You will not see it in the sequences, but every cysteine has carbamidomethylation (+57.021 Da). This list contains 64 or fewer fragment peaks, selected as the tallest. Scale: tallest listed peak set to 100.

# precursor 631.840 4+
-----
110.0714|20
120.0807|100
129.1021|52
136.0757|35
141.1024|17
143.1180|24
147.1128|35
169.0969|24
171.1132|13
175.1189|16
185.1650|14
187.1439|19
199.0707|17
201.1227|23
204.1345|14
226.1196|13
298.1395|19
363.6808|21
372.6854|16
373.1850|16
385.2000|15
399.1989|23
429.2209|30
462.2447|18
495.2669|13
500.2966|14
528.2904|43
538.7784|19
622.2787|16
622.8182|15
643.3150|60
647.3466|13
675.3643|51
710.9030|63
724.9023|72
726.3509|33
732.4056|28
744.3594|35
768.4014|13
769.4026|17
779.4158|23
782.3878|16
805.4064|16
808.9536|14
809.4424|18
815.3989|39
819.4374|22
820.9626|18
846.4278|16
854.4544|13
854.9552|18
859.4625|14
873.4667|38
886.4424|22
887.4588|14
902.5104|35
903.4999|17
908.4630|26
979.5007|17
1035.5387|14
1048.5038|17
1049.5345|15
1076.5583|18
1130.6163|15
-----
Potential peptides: {"VRAGGPGLERAEVGVPAEFGIWTR": 0.90}
Chemical formula: C113H178N34O32 | Theoretical neutral mass: 2523.3346 Da | Explained intensity: 29% | Cleavages seen: 7 of 23
What each peak is:
-----
110.0714|20 ?
120.0807|100 b2-NH3^2
129.1021|52 ?
136.0757|35 ?
141.1024|17 ?
143.1180|24 ?
147.1128|35 ?
169.0969|24 ?
171.1132|13 ?
175.1189|16 y1
185.1650|14 ?
187.1439|19 ?
199.0707|17 ?
201.1227|23 ?
204.1345|14 ?
226.1196|13 ?
298.1395|19 internal PAE
363.6808|21 ?
372.6854|16 ?
373.1850|16 ?
385.2000|15 ?
399.1989|23 ?
429.2209|30 ?
462.2447|18 y3
495.2669|13 ?
500.2966|14 ?
528.2904|43 ?
538.7784|19 y9^2
622.2787|16 ?
622.8182|15 ?
643.3150|60 ?
647.3466|13 ?
675.3643|51 b14^2
710.9030|63 ?
724.9023|72 b15^2
726.3509|33 ?
732.4056|28 ?
744.3594|35 ?
768.4014|13 ?
769.4026|17 ?
779.4158|23 y6
782.3878|16 ?
805.4064|16 ?
808.9536|14 b17^2
809.4424|18 ?
815.3989|39 ?
819.4374|22 b9-H2O
820.9626|18 ?
846.4278|16 ?
854.4544|13 ?
854.9552|18 ?
859.4625|14 ?
873.4667|38 b18^2
886.4424|22 ?
887.4588|14 ?
902.5104|35 ?
903.4999|17 ?
908.4630|26 y7
979.5007|17 y8
1035.5387|14 ?
1048.5038|17 ?
1049.5345|15 ?
1076.5583|18 y9
1130.6163|15 ?
-----

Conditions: Species in the dataset: Homo sapiens and Mus musculus. The sample: strain: C57BL/6; material: cerebellum; genotype: Sacs knockout; extract: whole tissue lysate (8 M urea); method: Orbitrap Exploris 480. Enzyme used for proteolysis: trypsin. Precursor fragmentation: HCD.